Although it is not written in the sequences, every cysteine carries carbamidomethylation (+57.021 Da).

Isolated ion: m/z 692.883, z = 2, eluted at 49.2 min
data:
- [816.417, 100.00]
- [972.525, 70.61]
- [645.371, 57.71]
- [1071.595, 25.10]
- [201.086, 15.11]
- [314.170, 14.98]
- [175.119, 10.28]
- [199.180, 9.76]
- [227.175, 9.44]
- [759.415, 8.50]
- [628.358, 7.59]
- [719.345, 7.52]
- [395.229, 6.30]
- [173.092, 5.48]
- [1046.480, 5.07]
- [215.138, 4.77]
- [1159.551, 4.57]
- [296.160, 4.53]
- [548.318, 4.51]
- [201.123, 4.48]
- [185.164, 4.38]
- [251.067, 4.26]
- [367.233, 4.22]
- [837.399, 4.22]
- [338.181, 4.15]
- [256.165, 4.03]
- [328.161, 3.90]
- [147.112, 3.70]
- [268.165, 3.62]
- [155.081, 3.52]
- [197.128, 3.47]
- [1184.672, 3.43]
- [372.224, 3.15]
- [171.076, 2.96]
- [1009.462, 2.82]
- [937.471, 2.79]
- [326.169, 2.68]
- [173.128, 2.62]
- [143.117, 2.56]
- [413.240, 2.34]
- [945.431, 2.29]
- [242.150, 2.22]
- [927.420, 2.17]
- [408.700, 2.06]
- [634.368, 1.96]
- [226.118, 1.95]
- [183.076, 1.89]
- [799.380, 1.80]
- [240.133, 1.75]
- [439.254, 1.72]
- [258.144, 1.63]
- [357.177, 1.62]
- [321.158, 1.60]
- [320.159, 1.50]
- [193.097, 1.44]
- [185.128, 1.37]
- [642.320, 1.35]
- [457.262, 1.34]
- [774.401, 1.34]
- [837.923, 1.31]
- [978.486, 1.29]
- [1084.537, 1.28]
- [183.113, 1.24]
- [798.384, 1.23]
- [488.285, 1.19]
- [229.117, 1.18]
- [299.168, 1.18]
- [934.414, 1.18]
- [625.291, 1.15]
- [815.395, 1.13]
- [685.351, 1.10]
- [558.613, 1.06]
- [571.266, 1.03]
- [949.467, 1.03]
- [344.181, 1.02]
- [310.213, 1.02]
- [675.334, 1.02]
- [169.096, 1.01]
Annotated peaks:
y1 +R: 175.12
y2 +Y: 338.18
y4 +PI: 548.32
y5 +P: 645.37
y6 +N: 759.42
y8 +K(+27.99)G: 972.53
y9 +V: 1071.60
y10 +L: 1184.67
y11^2 +A: 628.36
b2 +EA: 201.09
b3 +L: 314.17
b4 +V: 413.24
y2-NH3: 321.16
b2-H2O: 183.08
b3-H2O: 296.16
b4-H2O: 395.23
a2: 173.09
int AL: 185.13
int VK(+27.99): 256.17
int K(+27.99)GN: 328.16
Rank 1: EALVK(+27.99)GNPPIYR [90%]
PTMs: formylation on K5 | Molecular formula: C63H101N17O18 | Calculated mass: 1383.7510 Da | Explained intensity: 51% | Taxon: Homo sapiens | Observed mass: 1383.751 Da | Order not fixed by the main ion series: K5-G6, P9-I10

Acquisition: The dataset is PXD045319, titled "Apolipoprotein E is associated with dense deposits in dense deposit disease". In terms of species, the sample is from Homo sapiens. The study compares the glomerular proteome of two forms of C3 glomerulopathy, dense deposit disease and C3 glomerulonephritis, to explain why deposits appear dense only in dense deposit disease. Glomeruli were laser-microdissected from kidney biopsies of patient cases and controls and analysed by label-free LC-MS/MS. Sample details: material: laser-microdissected glomeruli (FFPE kidney biopsy); clinical group: dense deposit disease. Protein cleavage by trypsin.